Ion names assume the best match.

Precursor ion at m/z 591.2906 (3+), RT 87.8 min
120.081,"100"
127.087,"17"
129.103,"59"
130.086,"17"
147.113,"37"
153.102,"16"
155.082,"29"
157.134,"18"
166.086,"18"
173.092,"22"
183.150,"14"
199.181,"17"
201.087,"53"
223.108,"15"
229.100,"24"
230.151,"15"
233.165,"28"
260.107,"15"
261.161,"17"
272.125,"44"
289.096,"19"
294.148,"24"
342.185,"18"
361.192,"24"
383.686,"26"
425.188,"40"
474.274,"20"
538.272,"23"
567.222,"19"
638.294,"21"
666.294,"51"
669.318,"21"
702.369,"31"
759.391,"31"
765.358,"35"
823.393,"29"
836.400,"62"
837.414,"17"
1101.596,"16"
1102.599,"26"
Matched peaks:
y_1 +K: 147.113
y_2 +M(ox): 294.148
y_3 +M: 425.188
y_4 +I: 538.272
y_5 +M: 669.318
y_6^2 +P: 383.686
y_7 +G: 823.393
b_4: 567.222
b_5 +V: 666.294
b_6 +V: 765.358
b_7 +A: 836.400
y_1-H2O: 129.103
y_1-NH3: 130.086
y_2-CH4SO: 230.151
y_3-CH4SO: 361.192
y_4-CH4SO: 474.274
y_6-CH4SO: 702.369
y_7-CH4SO: 759.391
a_5: 638.294
internal PMI: 342.185
Possible peptides:
1. KYDC(cam)VVAIGPMIMM(ox)K (fairly confident, 95%)
Modifications: carbamidomethylation on C4 and oxidation on M14
Molecular formula: C77H130N18O21S4
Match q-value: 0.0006

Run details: Conditions of this sample: organism: Clostridium kluyveri-dominated enrichment culture; material: cell pellet; medium: mineral medium. Enzyme: trypsin. Mass spectrometer Q Exactive, fragmentation HCD.